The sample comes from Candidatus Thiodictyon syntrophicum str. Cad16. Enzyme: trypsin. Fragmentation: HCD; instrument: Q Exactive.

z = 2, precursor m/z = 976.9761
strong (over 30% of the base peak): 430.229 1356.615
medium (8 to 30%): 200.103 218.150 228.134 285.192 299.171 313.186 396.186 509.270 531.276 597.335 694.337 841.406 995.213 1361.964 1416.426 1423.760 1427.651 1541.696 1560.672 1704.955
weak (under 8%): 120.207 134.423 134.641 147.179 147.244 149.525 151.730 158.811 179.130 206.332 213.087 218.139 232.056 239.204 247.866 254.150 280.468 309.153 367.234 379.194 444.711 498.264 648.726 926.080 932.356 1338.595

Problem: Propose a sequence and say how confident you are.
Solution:
1. VGAALNAPDMATFYTPDAK	very high, 99%

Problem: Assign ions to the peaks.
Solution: 200.103 [int. GAA] | 213.087 [int. PD] | 218.150 [y2] | 228.134 [b3] | 299.171 [b4] | 313.186 [int. GAAL] | 430.229 [y4] | 509.270 [b6-NH3] | 531.276 [y5] | 597.335 [b7] | 694.337 [y6] | 841.406 [y7] | 1338.595 [y12-H2O] | 1356.615 [y12] | 1427.651 [y13] | 1541.696 [y14]

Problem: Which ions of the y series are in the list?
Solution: y2, y4, y5, y6, y7, y12, y13 and y14.